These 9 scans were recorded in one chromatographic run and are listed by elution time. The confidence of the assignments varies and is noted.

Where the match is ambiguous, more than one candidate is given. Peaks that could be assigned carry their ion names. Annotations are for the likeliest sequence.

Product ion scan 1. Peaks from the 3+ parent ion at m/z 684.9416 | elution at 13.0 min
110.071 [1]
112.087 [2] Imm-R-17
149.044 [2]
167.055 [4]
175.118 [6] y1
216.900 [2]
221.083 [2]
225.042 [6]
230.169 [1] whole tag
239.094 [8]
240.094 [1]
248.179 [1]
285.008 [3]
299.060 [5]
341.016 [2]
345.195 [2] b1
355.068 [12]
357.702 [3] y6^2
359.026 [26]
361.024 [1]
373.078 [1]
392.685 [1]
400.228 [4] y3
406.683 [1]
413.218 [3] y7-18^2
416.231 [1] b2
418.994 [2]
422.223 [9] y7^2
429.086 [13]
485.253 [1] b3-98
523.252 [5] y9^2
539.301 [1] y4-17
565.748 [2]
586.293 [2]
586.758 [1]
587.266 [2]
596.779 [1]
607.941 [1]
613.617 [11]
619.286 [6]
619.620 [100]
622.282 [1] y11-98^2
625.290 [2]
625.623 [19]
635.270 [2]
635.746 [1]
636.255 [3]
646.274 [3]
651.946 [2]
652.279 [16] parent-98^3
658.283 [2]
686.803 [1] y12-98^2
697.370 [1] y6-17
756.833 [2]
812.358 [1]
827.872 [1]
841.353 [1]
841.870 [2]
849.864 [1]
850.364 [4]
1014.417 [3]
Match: (+229.16)-DAS(+79.97)ES(+79.97)ESDESARPQR (0.90) / (+229.16)-DAS(+79.97)ESES(+79.97)DESARPQR (0.05)
Calculated mass: 2051.8037 Da

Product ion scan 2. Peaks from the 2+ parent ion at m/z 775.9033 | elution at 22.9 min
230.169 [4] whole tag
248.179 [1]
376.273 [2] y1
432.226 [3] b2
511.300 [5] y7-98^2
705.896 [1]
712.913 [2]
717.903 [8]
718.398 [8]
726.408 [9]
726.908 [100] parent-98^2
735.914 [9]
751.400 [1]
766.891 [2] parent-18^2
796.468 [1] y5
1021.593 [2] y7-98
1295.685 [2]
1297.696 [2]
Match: (+229.16)-SDS(+79.97)RYGSLK(+229.16) (0.80) / (+229.16)-SDSRYGS(+79.97)LK(+229.16) (0.05)

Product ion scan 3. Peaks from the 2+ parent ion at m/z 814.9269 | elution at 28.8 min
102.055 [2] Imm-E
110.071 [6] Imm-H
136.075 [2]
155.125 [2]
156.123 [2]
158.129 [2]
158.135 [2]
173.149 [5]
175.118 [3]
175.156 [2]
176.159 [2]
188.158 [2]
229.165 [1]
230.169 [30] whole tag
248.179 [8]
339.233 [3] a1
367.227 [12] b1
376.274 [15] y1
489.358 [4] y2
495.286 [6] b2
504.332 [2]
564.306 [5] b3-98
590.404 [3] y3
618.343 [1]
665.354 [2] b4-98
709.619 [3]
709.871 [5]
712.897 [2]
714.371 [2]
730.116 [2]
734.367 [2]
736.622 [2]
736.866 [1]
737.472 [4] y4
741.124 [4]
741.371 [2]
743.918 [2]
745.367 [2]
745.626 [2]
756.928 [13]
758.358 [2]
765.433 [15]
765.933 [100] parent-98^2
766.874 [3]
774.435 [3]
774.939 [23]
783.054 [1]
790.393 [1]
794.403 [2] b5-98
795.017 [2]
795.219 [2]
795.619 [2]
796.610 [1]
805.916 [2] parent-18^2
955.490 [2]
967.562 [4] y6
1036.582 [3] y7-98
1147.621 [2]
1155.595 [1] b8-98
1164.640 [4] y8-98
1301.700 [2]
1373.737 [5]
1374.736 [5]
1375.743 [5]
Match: (+229.16)-HQS(+79.97)TEFTIK(+229.16) (0.98)
Calculated mass: 1627.8377 Da

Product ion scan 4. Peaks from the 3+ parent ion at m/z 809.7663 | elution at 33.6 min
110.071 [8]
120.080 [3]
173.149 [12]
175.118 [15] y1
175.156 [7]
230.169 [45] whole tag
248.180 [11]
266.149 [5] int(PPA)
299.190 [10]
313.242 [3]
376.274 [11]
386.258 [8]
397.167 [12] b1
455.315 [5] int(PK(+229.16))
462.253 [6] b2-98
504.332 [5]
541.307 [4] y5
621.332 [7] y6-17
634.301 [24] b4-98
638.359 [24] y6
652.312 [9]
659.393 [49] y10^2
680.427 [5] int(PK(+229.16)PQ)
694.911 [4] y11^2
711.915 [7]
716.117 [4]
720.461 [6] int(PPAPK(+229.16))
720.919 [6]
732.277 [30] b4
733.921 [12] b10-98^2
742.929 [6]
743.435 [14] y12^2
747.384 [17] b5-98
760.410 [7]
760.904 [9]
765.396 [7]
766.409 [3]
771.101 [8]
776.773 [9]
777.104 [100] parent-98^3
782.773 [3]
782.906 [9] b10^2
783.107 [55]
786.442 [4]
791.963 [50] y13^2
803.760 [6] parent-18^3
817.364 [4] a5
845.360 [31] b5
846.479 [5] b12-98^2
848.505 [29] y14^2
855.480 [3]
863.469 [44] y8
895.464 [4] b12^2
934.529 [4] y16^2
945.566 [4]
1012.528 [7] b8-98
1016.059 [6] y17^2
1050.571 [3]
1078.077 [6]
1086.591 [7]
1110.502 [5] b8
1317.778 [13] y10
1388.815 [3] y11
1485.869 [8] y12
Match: (+229.16)-S(+79.97)YGDLPPAPK(+229.16)PQPPPTAR (0.99)
Calculated mass: 2426.2765 Da

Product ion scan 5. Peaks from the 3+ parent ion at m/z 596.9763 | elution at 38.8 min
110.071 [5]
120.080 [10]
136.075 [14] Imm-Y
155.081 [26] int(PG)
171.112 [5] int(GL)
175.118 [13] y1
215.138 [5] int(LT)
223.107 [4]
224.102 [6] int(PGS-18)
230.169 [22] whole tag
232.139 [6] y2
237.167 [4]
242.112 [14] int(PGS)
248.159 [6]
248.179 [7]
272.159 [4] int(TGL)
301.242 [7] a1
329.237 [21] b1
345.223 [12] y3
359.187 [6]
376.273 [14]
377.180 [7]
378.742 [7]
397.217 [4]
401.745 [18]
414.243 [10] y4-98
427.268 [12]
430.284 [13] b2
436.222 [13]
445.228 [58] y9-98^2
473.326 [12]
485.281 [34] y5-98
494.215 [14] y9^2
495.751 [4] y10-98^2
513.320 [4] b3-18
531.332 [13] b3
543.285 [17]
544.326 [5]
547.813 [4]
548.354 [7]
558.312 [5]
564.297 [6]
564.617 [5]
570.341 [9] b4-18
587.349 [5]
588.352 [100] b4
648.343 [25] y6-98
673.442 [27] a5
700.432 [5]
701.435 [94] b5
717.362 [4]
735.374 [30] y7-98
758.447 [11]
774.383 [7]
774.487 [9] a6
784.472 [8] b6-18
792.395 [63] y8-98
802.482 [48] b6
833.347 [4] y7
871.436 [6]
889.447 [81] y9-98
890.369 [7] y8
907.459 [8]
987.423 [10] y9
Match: (+229.16)-VTTGLTPGSYAS(+79.97)LGR (0.99)
Calculated mass: 1787.9022 Da

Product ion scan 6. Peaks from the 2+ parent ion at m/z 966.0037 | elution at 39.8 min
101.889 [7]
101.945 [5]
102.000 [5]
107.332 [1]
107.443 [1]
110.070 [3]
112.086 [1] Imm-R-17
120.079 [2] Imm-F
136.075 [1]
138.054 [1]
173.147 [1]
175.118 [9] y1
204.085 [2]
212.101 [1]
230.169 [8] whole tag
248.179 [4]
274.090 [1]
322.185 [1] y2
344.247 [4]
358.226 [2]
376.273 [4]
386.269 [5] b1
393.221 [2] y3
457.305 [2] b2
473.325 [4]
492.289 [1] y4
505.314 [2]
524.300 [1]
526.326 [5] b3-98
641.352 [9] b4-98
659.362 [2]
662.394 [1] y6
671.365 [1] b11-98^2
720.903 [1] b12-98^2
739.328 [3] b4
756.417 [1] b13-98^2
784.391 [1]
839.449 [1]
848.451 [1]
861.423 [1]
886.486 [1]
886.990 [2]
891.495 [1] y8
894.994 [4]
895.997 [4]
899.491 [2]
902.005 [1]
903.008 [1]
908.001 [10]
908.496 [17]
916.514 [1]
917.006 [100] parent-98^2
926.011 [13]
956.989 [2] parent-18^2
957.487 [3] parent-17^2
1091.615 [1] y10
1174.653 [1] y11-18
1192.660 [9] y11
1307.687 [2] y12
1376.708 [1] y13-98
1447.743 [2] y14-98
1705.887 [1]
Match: (+229.16)-RAS(+79.97)DTSLTQGLVAFR (0.99)
Calculated mass: 1929.9876 Da

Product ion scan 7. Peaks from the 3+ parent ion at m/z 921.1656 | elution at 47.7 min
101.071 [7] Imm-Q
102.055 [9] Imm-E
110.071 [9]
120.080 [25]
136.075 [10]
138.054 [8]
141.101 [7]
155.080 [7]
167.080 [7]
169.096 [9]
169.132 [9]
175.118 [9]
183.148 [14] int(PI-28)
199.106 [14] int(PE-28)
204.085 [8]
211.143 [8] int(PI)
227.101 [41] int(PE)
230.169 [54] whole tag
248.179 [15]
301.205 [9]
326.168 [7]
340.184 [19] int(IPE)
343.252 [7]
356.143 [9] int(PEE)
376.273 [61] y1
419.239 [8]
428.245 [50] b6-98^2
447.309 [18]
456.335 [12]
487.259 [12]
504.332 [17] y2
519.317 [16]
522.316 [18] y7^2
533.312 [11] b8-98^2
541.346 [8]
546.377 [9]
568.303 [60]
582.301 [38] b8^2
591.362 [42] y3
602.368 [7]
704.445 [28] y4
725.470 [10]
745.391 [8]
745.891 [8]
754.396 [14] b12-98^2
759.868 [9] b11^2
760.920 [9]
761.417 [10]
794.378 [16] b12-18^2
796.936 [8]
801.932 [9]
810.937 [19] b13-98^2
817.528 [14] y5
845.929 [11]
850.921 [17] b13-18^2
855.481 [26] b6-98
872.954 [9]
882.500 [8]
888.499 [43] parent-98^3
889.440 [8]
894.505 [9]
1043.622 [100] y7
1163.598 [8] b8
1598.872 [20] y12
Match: (+229.16)-EAIRSS(+79.97)PIPEESIPEILSQK(+229.16) (0.80) / (+229.16)-EAIRS(+79.97)SPIPEESIPEILSQK(+229.16) (0.15)

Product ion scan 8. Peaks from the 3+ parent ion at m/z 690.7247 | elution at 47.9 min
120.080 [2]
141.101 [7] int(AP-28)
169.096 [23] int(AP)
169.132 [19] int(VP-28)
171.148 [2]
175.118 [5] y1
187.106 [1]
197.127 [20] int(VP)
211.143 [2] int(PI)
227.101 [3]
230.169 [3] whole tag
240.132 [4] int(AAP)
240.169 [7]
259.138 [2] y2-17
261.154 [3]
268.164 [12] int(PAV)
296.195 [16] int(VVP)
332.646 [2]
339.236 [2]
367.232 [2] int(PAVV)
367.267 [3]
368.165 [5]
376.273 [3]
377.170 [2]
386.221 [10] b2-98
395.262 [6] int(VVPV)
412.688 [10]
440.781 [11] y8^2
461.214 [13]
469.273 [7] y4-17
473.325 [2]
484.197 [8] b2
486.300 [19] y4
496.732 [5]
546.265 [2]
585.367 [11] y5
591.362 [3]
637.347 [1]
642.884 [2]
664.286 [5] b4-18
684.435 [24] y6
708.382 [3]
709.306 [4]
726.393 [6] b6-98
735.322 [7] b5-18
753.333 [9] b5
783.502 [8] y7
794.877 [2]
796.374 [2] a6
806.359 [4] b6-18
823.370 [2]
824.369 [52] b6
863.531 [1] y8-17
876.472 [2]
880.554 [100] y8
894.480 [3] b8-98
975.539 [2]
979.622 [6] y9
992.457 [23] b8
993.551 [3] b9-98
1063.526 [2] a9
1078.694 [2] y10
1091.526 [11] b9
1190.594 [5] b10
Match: (+229.16)-SS(+79.97)PTAAPAVVPVVVPITR (0.90) / (+229.16)-S(+79.97)SPTAAPAVVPVVVPITR (0.10)
Calculated mass: 2069.1489 Da

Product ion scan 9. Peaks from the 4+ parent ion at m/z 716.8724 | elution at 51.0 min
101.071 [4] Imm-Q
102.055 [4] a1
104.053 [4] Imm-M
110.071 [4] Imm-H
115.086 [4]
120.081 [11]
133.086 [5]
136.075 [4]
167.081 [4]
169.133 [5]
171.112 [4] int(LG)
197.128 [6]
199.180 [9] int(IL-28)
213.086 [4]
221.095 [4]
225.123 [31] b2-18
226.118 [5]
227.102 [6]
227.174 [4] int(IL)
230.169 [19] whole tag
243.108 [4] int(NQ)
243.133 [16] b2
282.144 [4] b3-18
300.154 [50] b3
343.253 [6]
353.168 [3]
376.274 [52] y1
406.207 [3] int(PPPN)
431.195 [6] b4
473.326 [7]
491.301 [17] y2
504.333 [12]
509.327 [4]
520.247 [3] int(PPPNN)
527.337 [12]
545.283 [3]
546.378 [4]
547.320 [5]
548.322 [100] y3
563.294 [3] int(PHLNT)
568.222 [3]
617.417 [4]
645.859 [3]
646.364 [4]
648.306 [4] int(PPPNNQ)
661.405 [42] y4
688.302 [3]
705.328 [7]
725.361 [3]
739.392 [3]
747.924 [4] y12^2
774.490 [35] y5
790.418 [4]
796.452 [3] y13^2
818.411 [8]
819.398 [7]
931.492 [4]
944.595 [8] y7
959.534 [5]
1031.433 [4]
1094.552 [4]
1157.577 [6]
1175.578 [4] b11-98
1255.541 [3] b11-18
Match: (+42.01)-SLGMLS(+79.97)PHLNTPPPNNQGILIGDK(+229.16) (0.70) / (+42.01)-SLGMLSPHLNT(+79.97)PPPNNQGILIGDK(+229.16) (0.20)

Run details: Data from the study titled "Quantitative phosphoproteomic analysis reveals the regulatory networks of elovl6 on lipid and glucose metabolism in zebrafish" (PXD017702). Organism: Danio rerio. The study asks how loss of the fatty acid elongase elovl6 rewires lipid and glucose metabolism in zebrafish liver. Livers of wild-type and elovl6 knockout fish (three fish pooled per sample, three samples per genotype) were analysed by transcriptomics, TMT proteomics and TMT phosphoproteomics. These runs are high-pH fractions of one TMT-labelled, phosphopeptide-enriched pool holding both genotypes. Conditions of this sample: material: liver; extract: IMAC phosphopeptide enrichment; tmt mix: wild type and elovl6 knockout livers. Digestion: trypsin. How were the spectra acquired? On Q Exactive Plus, using HCD.